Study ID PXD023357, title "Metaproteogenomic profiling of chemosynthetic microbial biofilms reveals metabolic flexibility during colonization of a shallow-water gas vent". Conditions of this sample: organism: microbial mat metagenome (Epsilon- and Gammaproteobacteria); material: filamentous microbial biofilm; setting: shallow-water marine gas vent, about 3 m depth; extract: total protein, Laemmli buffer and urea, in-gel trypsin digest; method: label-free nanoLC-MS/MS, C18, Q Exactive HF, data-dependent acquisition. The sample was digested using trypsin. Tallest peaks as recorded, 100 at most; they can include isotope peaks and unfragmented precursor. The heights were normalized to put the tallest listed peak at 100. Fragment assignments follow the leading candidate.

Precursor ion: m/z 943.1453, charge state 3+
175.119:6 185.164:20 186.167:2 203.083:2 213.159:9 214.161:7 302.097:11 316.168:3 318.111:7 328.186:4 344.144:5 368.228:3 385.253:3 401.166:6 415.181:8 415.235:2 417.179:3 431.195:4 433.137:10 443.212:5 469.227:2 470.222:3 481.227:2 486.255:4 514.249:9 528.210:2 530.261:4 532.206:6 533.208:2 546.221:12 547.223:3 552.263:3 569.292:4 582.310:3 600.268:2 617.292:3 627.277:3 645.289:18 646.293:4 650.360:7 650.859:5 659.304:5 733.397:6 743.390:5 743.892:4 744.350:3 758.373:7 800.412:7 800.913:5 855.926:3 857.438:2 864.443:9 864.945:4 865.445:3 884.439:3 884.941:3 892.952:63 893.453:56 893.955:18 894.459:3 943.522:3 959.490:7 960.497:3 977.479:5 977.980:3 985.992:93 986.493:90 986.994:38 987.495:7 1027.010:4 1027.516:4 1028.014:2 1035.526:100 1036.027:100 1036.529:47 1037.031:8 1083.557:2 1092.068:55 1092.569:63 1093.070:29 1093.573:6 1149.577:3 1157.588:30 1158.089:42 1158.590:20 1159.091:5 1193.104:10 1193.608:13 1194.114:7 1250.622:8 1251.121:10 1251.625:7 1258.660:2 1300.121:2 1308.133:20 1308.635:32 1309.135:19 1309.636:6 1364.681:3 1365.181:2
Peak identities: 175.12 is y1+ | 385.25 is y3+ | 733.40 is y6+ | 959.49 is y8+ | 650.36 is y11++ | 743.39 is y13++ | 800.41 is y14++ | 864.44 is y15++ | 892.95 is y16++ | 985.99 is y17++ | 1035.53 is y18++ | 1092.07 is y19++ | 1157.59 is y20++ | 1193.10 is y21++ | 1250.62 is y22++ | 1308.13 is y23++ | 1364.68 is y24++ | 213.16 is b2+ | 328.19 is b3+ | 443.21 is b4+ | 514.25 is b5+ | 645.29 is b6+ | 758.37 is b7+ | 857.44 is b8+ | 368.23 is y3-NH3+ | 855.93 is y15-NH3++ | 884.44 is y16-NH3++ | 977.48 is y17-NH3++ | 1027.01 is y18-NH3++ | 1083.56 is y19-NH3++ | 627.28 is b6-H2O+ | 185.16 is a2+ | 486.26 is a5+ | 617.29 is a6+ | 203.08 is AM internal | 302.10 is DDA internal | 316.17 is AMI internal | 318.11 is DAM internal | 344.14 is LDD internal | 415.18 is LDDA internal | 415.24 is AMIV internal | 431.20 is DAMI internal | 433.14 is DDAM internal | 186.17 is a2+ iso1 | 646.29 is b6+ iso1 | 650.86 is y11++ iso1 | 743.89 is y13++ iso1 | 800.91 is y14++ iso1 | 864.95 is y15++ iso1 | 865.45 is y15++ iso2 | 884.94 is y16-NH3++ iso1 | 893.45 is y16++ iso1 | 893.96 is y16++ iso2 | 894.46 is y16++ iso3 | 960.50 is y8+ iso1 | 977.98 is y17-NH3++ iso1 | 986.49 is y17++ iso1 | 986.99 is y17++ iso2 | 987.50 is y17++ iso3 | 1027.52 is y18-NH3++ iso1 | 1028.01 is y18-NH3++ iso2 | 1036.03 is y18++ iso1 | 1036.53 is y18++ iso2 | 1037.03 is y18++ iso3 | 1092.57 is y19++ iso1 | 1093.07 is y19++ iso2 | 1093.57 is y19++ iso3 | 1158.09 is y20++ iso1 | 1158.59 is y20++ iso2 | 1159.09 is y20++ iso3 | 1193.61 is y21++ iso1 | 1194.11 is y21++ iso2 | 1251.12 is y22++ iso1 | 1251.63 is y22++ iso2 | 1308.64 is y23++ iso1 | 1309.14 is y23++ iso2 | 1309.64 is y23++ iso3 | 1365.18 is y24++ iso1
Ranked matches:
  VLDDAMIVWGQNGEALRPEQGYPIR, 99%
Modifications: none | Elemental formula: C125H195N35O38S | Error: +0.6 ppm | Explained intensity: 94% | Cleavages seen: 17 of 24 | Precursor neutral mass: 2826.414 Da | Stretches of unproven order: G13-E14, A15-R17, P18-E19, Q20-Y22, P23-I24